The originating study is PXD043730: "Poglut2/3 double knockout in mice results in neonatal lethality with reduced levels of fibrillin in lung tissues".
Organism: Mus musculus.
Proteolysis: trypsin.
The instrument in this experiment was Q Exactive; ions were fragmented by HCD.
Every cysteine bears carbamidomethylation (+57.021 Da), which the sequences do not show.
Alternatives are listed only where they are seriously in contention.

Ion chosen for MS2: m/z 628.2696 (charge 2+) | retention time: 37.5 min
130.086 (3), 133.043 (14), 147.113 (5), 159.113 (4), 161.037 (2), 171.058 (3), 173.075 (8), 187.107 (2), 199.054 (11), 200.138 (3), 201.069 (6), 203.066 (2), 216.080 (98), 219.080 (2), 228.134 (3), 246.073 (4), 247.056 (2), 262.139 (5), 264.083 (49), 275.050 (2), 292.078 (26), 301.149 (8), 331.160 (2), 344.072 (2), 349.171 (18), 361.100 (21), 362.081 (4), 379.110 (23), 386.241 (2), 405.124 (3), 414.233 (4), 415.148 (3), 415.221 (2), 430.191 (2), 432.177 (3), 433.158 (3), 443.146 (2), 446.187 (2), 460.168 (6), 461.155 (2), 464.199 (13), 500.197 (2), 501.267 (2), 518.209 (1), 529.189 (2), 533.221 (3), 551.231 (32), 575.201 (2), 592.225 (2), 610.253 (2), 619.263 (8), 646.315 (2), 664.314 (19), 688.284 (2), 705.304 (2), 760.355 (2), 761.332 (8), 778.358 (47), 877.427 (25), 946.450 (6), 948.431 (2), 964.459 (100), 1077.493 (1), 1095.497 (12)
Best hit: CMSVNLSDSDK (confident, 99%)
Share of listed intensity explained: 75%; Cleavages seen: 10 of 10; Source protein: Gremlin-2 (Grem2, O88273)
What each peak is: 130.086 y1-NH3 | 133.043 a1 | 147.113 y1 | 159.113 int(SV-CO) | 187.107 int(SV) | 200.138 int(NL-CO) | 201.069 int(MS-H2O) | 203.066 int(SD) | 219.080 int(MS) | 228.134 int(NL) | 262.139 y2 | 264.083 a2 | 292.078 b2 | 301.149 int(SVN) | 331.160 y3-H2O | 349.171 y3 | 361.100 b3-H2O | 379.110 b3 | 405.124 int(SDSD) | 414.233 int(SVNL) | 430.191 int(NLSD) | 446.187 y4-H2O | 460.168 b4-H2O | 464.199 y4 | 533.221 y5-H2O | 551.231 y5 | 575.201 b5-NH3 | 592.225 b5 | 619.263 precursor-H2O^2 | 664.314 y6 | 688.284 b6-NH3 | 705.304 b6 | 760.355 y7-H2O | 761.332 y7-NH3 | 778.358 y7 | 877.427 y8 | 946.450 y9-H2O | 964.459 y9 | 1077.493 y10-H2O | 1095.497 y10